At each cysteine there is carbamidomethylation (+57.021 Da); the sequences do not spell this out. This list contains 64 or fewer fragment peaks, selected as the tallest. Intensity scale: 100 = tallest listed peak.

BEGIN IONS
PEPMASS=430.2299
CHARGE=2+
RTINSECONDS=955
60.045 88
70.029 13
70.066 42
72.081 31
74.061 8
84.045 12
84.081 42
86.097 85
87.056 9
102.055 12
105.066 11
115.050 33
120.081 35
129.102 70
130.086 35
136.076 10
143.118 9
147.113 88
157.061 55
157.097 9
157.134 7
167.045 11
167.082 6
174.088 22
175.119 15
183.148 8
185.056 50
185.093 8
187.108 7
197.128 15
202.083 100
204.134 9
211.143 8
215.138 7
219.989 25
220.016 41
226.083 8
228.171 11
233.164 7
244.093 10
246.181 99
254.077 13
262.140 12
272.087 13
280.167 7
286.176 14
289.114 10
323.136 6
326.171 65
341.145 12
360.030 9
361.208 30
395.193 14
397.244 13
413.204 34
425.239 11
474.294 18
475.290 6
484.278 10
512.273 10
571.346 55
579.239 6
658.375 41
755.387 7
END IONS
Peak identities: 60.045: a1 | 70.066: immonium P | 72.081: immonium V | 84.081: immonium K-NH3 | 86.097: immonium L/I | 87.056: immonium N | 129.102: y1-H2O | 130.086: y1-NH3 | 147.113: y1 | 157.097: int(SP-CO) | 167.082: int(SP-H2O) | 174.088: a2 | 183.148: int(PL-CO) | 185.056: b2-NH3 | 185.093: int(SP) | 202.083: b2 | 211.143: int(PL) | 228.171: y2-H2O | 246.181: y2 | 272.087: b3-NH3 | 286.176: y5++ | 289.114: b3 | 326.171: int(PLD) | 361.208: y3 | 413.204: int(SPLD) | 425.239: int(PLDV) | 474.294: y4 | 571.346: y5 | 658.375: y6 | 755.387: y7-NH3
Candidate peptides:
  SNSPLDVK (prob. 0.99)
Theoretical neutral mass: 858.4447 Da
Precursor error: +0.6 ppm
Backbone bonds with an ion: 6 of 7
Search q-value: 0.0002
Protein's organism: Plasmodium falciparum
Measured neutral mass: 858.445 Da

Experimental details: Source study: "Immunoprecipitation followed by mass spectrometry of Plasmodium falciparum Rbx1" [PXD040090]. The biological source of the sample is Plasmodium falciparum 3D7. Recorded for this sample: genotype: episomal PfRbx1-myc expression; treatment: Myc-Trap immunoprecipitation; extract: anti-Myc immunoprecipitate eluate. Peptides were produced with trypsin as the protease. Fragmentation by HCD; spectra measured on Q Exactive HF.